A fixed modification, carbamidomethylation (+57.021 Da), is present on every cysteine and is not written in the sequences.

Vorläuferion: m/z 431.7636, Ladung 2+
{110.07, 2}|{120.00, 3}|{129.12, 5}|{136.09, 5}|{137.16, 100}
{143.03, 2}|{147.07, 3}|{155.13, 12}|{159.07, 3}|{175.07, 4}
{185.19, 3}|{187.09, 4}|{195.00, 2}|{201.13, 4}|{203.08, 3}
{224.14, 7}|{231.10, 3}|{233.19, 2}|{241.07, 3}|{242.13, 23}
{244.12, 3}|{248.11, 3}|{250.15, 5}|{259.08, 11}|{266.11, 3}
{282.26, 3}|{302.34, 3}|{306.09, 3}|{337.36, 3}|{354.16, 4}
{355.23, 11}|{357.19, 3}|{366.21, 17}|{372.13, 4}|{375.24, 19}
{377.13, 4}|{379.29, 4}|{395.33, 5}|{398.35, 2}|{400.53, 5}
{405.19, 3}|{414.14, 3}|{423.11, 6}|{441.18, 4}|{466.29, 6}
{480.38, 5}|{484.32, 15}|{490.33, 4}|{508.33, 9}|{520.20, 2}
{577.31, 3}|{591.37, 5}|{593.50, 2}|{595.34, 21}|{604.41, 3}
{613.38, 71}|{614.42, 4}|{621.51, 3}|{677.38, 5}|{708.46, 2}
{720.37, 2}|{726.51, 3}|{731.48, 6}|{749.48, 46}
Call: K(+8)IEELSK(+8)
Chance of being right: 45%
Close rivals: K(+8)LEELSK(+8) 45%
Mass alone cannot separate the I and L versions.
Ions assigned, taking the likeliest candidate: 137.16 (y1-H2O) | 155.13 (y1) | 224.14 (y2-H2O) | 233.19 (b2-NH3) | 242.13 (y2) | 250.15 (b2) | 355.23 (y3) | 379.29 (b3) | 466.29 (y4-H2O) | 484.32 (y4) | 490.33 (b4-H2O) | 508.33 (b4) | 595.34 (y5-H2O) | 604.41 (b5-NH3) | 613.38 (y5) | 614.42 (y5 isotope) | 621.51 (b5) | 726.51 (y6)

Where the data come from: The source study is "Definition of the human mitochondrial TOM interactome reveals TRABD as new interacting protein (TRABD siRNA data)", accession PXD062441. The sample was obtained from Homo sapiens. SILAC-labelled HEK293 Flp-In T-REx cells, siRNA knockdown for 72 h, equal lysate amounts mixed, urea lysis, reduction/alkylation, tryptic in-solution digestion; Vanquish Neo UHPLC coupled to Orbitrap Ascend Tribrid. The peptides result from digestion with trypsin. The instrument in this experiment was Orbitrap Ascend; ions were fragmented by HCD. Low-resolution MS/MS; allow 0.5 m/z on fragment masses.